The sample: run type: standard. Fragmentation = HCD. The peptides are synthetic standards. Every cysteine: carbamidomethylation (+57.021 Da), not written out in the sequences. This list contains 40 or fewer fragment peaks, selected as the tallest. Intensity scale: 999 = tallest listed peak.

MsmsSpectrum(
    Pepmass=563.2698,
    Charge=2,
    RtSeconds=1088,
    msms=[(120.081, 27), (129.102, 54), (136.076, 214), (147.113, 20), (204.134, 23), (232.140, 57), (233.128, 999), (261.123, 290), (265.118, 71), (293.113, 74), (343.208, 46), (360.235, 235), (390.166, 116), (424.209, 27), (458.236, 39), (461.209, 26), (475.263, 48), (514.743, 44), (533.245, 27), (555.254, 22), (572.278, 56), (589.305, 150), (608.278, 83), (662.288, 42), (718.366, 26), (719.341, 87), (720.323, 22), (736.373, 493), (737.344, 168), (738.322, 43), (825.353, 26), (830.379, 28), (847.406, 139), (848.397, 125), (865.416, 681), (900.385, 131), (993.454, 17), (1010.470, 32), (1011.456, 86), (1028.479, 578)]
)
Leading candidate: PYEFNDRGK (99%)
Mods: none | Chemical formula: C50H72N14O16 | Theoretical neutral mass: 1124.5251 Da | Precursor error: -0.0 ppm | Explained intensity: 88% | Cleavages seen: 8 of 8 | Neutral mass: 1124.525 Da | Residues the ladder does not order: none
Fragment matches: immonium F 120.081; y1-H2O 129.102; immonium Y 136.076; y1 147.113; y2 204.134; a2 233.128; b2 261.123; int. YE-CO 265.118; int. YE 293.113; y3-NH3 343.208; y3 360.235; b3 390.166; y7-H2O++ 424.209; y4-NH3 458.236; y4 475.263; y8++ 514.743; int. FNDR 533.245; y5-NH3 572.278; y5 589.305; y6-H2O 718.366; y6-NH3 719.341; y6 736.373; y7-H2O 847.406; y7-NH3 848.397; y7 865.416; y8-H2O 1010.470; y8-NH3 1011.456; y8 1028.479